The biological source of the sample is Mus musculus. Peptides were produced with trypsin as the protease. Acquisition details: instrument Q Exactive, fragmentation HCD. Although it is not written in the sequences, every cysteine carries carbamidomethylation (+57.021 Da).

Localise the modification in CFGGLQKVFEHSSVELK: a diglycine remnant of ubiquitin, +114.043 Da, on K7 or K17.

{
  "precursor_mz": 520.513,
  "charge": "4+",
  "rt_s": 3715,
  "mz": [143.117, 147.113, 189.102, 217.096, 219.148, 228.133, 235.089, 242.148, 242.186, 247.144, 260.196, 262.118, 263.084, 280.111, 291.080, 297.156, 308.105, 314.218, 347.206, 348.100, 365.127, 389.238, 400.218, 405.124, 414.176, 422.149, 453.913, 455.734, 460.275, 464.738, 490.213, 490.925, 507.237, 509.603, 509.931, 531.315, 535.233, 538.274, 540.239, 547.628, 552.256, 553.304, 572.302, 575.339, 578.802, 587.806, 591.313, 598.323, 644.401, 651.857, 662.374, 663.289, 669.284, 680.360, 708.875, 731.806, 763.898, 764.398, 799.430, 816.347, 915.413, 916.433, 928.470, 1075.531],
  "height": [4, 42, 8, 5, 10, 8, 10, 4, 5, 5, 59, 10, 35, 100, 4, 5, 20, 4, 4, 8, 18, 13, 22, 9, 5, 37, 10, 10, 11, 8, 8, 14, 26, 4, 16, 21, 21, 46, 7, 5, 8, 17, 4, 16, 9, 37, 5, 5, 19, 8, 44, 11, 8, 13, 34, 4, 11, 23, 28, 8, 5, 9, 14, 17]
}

The observation of y2 at 260.196, y9^2+ at 538.274 and y6 at 662.374 is consistent with K7 and inconsistent with K17. The modification sits at K7, so the peptide is CFGGLQK(+114.04)VFEHSSVELK.

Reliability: 99%
What each peak is: 147.113 is y1 | 219.148 is internal-VF-28 | 228.133 is internal-GGL | 242.148 is internal-LQ | 242.186 is y2-18 | 247.144 is internal-VF | 260.196 is y2 | 262.118 is internal-FGG | 280.111 is a2 | 308.105 is b2 | 365.127 is b3 | 389.238 is y3 | 400.218 is y7^2+ | 414.176 is internal-FEH | 422.149 is b4 | 455.734 is y8-18^2+ | 464.738 is y8^2+ | 507.237 is a5 | 535.233 is b5 | 538.274 is y9^2+ | 553.304 is y13^3+ | 572.302 is y14^3+ | 575.339 is y5 | 578.802 is y10-18^2+ | 587.806 is y10^2+ | 591.313 is y15^3+ | 662.374 is y6 | 663.289 is b6 | 708.875 is y11^2+ | 763.898 is y12-18^2+ | 764.398 is y12-17^2+ | 799.430 is y7 | 928.470 is y8 | 1075.531 is y9